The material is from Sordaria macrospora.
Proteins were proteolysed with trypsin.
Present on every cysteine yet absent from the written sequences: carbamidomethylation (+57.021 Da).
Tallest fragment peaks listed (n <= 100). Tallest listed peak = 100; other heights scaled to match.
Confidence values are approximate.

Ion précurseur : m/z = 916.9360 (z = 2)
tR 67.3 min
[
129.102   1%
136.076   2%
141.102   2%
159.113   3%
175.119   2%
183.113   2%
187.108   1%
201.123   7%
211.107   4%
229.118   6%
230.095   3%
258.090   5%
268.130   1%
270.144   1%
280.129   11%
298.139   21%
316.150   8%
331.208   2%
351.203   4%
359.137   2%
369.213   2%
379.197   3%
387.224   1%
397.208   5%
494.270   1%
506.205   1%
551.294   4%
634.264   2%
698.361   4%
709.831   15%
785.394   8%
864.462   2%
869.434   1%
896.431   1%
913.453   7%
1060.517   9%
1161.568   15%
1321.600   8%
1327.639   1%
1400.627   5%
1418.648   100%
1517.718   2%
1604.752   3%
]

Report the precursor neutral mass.
From (m/z − 1.00728) × 2 we get 1831.857 Da.

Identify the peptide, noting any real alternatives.
EVSVPCTFQSFGYGVR
Chance of being right: 0.99

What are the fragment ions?
136.076  Imm-Y
159.113  int VS-CO
175.119  y1
187.108  int VS
201.123  a2
211.107  b2-H2O
229.118  b2
230.095  int PC-CO
258.090  int PC
298.139  b3-H2O
316.150  b3
331.208  y3
359.137  int PCT
397.208  b4-H2O
494.270  y4
506.205  int PCTF
551.294  y5
634.264  int PCTFQ
698.361  y6
709.831  y12++
785.394  y7
896.431  y8-NH3
913.453  y8
1060.517  y9
1161.568  y10
1321.600  y11
1418.648  y12
1517.718  y13
1604.752  y14

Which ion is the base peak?
You are looking at y12 at m/z 1418.648, which corresponds to the last 12 residues (PCTFQSFGYGVR), charge 1+.

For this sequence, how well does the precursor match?
Taking 916.9354 as the calculated m/z, the error equals +0.6 ppm.